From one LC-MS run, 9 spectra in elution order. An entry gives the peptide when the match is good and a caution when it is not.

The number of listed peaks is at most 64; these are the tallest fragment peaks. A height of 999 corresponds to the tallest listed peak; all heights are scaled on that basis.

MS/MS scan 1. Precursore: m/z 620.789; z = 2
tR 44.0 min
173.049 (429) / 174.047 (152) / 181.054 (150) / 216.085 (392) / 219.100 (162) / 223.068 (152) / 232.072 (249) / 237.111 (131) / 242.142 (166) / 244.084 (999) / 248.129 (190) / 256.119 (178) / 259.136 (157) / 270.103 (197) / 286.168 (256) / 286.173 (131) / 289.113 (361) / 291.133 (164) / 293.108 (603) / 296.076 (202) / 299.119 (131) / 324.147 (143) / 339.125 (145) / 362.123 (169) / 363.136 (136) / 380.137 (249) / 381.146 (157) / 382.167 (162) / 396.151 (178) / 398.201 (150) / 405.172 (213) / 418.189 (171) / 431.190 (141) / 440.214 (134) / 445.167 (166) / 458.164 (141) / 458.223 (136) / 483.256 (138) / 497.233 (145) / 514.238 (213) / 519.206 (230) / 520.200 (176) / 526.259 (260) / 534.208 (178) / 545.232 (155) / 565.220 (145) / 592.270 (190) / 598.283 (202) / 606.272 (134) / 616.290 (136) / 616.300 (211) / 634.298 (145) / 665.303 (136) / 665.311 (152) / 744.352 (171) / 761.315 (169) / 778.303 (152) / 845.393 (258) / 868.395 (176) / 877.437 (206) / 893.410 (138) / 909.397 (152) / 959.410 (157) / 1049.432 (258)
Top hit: DGALTGTYESAVG (60%)
Neutral mass: 1239.563 Da
Assignments:
598.283  b7-H2O
497.233  b6-H2O
458.223  b5
616.290  b7
440.214  b5-H2O

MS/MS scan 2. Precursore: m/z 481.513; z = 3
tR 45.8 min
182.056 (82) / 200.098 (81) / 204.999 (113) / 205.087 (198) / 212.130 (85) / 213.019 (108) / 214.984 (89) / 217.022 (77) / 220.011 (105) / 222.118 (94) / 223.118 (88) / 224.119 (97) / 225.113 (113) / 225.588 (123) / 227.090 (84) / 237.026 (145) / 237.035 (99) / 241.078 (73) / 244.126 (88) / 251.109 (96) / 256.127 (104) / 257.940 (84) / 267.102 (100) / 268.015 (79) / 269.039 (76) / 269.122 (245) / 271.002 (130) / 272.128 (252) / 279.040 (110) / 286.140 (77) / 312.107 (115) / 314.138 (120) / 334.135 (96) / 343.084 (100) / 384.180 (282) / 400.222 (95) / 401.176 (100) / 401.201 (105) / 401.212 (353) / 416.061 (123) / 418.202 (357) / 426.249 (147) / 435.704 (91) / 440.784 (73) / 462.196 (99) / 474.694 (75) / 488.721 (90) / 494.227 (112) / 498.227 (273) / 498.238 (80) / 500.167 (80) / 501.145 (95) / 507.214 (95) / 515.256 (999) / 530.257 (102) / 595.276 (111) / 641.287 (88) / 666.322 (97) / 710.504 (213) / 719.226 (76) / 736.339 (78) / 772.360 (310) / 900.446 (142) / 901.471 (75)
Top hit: DC[+45.9877]C[+45.9877]EKQEPERN (65%)
Neutral mass: 1441.517 Da
Assignments:
515.256  y4
418.202  y3
772.360  y6
498.227  y4-NH3
900.446  y7
314.138  y5-NH3 2+
401.176  y3-NH3
237.035  a2

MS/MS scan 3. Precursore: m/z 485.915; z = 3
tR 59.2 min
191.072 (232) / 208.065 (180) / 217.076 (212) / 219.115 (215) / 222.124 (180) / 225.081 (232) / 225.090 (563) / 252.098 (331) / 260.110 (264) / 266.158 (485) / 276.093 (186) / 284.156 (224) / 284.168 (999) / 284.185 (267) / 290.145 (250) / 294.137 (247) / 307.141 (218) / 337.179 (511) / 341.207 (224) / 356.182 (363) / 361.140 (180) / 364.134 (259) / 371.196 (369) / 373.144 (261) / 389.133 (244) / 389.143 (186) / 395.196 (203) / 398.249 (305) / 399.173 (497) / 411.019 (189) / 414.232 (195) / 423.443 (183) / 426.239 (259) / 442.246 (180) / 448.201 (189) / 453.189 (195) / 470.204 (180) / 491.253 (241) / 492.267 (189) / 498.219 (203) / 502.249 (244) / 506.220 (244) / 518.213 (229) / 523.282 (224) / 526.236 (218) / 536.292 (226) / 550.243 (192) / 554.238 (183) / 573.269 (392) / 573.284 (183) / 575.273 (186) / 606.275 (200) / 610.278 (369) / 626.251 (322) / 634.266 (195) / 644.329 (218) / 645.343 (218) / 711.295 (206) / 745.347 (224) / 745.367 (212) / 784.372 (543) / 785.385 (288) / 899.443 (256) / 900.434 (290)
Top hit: ESIINPGTAMASHK (85%)
Modified residues: none | Elemental formula: C61H102N18O21S | Calculated monoisotopic mass: 1454.7188 Da | Explained intensity: 15% | Cleavages seen: 6 of 13 | Neutral mass: 1454.723 Da
Assignments:
284.168  y2
784.372  y8-H2O
899.443  y9
644.329  y6
745.367  y7
573.284  y5
442.246  y4

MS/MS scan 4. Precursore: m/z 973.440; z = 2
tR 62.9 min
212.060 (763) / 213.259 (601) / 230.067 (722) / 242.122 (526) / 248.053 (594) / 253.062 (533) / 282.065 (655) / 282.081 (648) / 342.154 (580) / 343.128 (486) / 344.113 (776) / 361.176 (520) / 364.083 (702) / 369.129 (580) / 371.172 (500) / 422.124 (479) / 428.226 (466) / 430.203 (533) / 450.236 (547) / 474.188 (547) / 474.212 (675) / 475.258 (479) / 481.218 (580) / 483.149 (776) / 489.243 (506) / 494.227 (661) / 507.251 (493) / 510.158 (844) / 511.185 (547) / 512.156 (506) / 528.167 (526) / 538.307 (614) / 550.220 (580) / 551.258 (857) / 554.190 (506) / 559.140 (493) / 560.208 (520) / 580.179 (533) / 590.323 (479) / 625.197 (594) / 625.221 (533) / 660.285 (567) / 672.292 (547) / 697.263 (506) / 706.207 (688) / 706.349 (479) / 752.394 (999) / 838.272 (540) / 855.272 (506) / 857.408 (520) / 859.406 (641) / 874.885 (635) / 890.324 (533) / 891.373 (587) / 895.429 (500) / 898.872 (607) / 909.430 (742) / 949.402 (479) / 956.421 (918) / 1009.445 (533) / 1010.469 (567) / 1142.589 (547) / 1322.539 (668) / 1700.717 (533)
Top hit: DNNNSNFTWTGASKYNL (45%)
Neutral mass: 1944.865 Da
Assignments:
752.394  y7
1322.539  b12
898.872  b16-H2O 2+
890.324  b8-NH3
1700.717  b15
528.167  b5-NH3

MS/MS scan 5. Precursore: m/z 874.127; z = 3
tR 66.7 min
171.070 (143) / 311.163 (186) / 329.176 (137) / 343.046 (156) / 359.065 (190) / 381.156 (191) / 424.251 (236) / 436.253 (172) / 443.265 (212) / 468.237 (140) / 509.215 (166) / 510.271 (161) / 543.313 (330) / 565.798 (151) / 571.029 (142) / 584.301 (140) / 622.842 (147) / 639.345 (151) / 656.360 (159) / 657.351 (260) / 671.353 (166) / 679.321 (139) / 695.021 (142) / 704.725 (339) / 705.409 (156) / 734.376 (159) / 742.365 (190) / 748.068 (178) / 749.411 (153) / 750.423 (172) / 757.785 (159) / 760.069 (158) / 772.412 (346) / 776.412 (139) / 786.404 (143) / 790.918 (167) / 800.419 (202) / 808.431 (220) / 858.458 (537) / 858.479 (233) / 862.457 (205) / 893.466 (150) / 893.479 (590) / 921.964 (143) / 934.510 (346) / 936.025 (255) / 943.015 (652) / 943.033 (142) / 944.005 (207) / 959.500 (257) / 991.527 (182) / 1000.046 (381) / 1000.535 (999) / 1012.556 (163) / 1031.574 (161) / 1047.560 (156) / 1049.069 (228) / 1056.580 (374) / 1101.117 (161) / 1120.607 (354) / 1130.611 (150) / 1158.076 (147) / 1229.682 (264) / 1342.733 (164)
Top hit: EIKATNPVATERFGTVAVNLQSSST (90%)
Modified residues: none | Elemental formula: C112H186N32O40 | Calculated monoisotopic mass: 2619.3504 Da | Explained intensity: 33% | Cleavages seen: 8 of 24 | Neutral mass: 2619.359 Da
Assignments:
943.015  b18 2+
893.479  b17 2+
1000.046  b19 2+
1056.580  b20 2+
1120.607  b21 2+
934.510  b18-NH3 2+
543.313  b5
657.351  b6
424.251  b4-H2O
808.431  b15 2+
381.156  y4
991.527  b19-NH3 2+
509.215  y5
1047.560  b20-H2O 2+
639.345  b6-H2O
329.176  b6 2+

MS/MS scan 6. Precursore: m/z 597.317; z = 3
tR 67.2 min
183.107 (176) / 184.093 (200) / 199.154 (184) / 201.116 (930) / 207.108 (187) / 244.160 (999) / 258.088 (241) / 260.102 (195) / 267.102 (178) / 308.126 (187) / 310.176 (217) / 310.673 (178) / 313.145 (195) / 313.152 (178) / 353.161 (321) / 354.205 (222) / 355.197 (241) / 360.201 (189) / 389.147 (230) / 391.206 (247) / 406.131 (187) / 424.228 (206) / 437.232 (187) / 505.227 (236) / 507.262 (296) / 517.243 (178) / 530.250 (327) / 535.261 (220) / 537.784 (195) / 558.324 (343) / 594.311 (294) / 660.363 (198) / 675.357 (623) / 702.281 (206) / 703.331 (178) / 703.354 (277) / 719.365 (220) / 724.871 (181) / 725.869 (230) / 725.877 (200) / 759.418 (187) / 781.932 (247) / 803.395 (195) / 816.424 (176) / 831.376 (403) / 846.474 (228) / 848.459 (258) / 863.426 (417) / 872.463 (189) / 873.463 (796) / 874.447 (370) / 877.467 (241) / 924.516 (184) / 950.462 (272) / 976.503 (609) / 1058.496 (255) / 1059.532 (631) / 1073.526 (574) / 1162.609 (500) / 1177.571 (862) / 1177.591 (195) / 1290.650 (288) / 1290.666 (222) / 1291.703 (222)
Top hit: DLLFSRGSPAGMSVQPK (55%)
Neutral mass: 1788.929 Da
Assignments:
558.324  y5
355.197  y3-NH3
724.871  y14 2+

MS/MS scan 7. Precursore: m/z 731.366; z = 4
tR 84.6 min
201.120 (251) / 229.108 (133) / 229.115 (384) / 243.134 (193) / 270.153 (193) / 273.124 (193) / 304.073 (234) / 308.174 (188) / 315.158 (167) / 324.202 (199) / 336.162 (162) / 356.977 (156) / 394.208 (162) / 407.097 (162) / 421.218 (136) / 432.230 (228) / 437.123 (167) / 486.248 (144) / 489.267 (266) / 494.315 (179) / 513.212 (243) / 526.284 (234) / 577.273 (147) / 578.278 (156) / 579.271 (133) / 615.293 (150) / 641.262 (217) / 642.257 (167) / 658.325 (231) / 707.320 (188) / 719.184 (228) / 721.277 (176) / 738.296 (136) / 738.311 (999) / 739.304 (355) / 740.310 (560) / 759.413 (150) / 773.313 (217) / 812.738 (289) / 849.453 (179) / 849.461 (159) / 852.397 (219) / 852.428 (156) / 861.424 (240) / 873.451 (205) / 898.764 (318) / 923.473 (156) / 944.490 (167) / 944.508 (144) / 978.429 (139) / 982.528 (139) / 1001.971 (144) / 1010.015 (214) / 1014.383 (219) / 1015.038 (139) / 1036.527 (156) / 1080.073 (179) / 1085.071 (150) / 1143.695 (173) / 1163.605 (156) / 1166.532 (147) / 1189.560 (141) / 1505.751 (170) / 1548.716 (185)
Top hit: DLLFSRGSPAGMSVQPKNWLPGPC[+45.9877]YR (60%)
Neutral mass: 2921.435 Da
Assignments:
738.311  y6
229.115  b2
898.764  y24 3+
489.267  b4
201.120  a2
641.262  y5
721.277  y6-NH3
1036.527  b19 2+

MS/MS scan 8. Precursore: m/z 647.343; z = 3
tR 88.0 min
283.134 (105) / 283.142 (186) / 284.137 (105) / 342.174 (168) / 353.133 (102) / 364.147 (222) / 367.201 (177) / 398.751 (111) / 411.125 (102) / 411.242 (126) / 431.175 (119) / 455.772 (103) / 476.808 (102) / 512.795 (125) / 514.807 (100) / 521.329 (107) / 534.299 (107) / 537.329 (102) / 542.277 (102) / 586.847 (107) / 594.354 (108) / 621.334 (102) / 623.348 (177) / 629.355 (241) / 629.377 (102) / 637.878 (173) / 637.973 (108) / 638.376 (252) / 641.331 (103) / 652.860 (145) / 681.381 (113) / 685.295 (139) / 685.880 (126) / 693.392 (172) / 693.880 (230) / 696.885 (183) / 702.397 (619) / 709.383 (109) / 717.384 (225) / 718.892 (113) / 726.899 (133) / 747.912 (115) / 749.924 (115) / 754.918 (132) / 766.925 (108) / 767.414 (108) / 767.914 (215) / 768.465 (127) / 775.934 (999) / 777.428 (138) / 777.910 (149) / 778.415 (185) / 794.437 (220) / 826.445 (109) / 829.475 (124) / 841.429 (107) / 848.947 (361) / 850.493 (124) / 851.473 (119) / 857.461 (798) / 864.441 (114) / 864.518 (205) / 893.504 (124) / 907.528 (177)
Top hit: EPYFESFINNLRRRV (90%)
Modified residues: none | Elemental formula: C88H134N26O24 | Calculated monoisotopic mass: 1939.0064 Da | Explained intensity: 42% | Cleavages seen: 5 of 14 | Neutral mass: 1939.007 Da
Assignments:
775.934  y12 2+
857.461  y13 2+
702.397  y11 2+
848.947  y13-NH3 2+
638.376  y10 2+ isotope
629.355  y10-NH3 2+
693.880  y11-NH3 2+
364.147  int(FES)
637.878  y10 2+
693.392  y11-H2O 2+
398.751  y6-NH3 2+
594.354  y9 2+
766.925  y12-H2O 2+
767.414  y12-NH3 2+
455.772  y7-NH3 2+
641.331  parent-H2O 3+

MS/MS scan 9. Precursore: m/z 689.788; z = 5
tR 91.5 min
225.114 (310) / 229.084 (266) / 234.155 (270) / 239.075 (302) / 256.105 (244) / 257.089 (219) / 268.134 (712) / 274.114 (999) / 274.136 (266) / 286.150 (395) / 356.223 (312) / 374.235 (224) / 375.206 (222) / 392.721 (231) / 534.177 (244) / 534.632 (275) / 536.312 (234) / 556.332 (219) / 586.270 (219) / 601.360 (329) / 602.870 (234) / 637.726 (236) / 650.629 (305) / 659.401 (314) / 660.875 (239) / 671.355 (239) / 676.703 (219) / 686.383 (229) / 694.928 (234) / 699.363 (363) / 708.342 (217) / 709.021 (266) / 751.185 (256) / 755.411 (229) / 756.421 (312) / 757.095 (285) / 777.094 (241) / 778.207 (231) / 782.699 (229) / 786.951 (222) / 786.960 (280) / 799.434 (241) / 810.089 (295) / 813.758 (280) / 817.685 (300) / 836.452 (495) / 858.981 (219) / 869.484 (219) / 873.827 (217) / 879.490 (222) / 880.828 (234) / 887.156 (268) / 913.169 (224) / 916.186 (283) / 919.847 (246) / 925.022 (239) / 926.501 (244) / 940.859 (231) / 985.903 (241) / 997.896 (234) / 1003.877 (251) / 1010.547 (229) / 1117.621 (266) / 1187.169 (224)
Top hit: DWQRLINNNWGFRPKRLNFKLFNIQVK (60%)
Neutral mass: 3443.904 Da
Assignments:
274.114  a2
699.363  b5
601.360  y5
916.186  y22 3+
926.501  b7
686.383  parent-NH3 5+
374.235  y3
586.270  b4

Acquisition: The sample: organism: adeno-associated virus (recombinant vector); material: purified recombinant AAV vector preparation. Protease for the digest: Asp-N. Instrument used: timsTOF fleX MALDI-2.